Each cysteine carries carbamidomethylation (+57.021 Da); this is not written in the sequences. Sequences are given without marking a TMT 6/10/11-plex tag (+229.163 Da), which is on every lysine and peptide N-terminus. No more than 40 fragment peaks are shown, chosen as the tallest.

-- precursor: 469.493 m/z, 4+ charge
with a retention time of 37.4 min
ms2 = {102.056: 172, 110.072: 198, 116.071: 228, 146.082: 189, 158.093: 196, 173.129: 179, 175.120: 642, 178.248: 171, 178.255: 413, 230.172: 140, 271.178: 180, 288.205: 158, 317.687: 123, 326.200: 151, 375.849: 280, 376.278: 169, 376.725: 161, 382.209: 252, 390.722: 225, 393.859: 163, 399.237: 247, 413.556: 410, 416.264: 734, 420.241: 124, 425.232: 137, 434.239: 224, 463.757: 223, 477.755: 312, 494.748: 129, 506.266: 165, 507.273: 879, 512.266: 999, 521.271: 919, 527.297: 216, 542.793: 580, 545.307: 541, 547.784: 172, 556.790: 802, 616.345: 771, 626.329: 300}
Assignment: RQHESSSAM[Oxidation]AEQLR (prob. 0.99)
Monoisotopic mass: 1873.9267 Da
Explained intensity: 64%
From protein: Phage shock protein A, PspA (Dhaf_3317, B8G2I5)
Fragment assignments:
512.27	b7-H2O++
521.27	b7++
556.79	b8++
616.35	y5
416.26	y3
175.12	y1
545.31	y4
477.76	b6++
382.21	b4-NH3++
399.24	y3-NH3
390.72	b4++
434.24	b5++
527.30	y4-H2O
110.07	immonium H
158.09	y1-NH3
271.18	y2-NH3
547.78	b8-H2O++
102.06	immonium E
288.21	y2
326.20	b3++
230.17	tag ion
425.23	b5-H2O++
317.69	b3-NH3++

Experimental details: The sample material stems from Desulfitobacterium hafniense DCB-2. Proteolytic enzyme: trypsin. Spectra were recorded on Orbitrap Fusion Lumos using HCD fragmentation.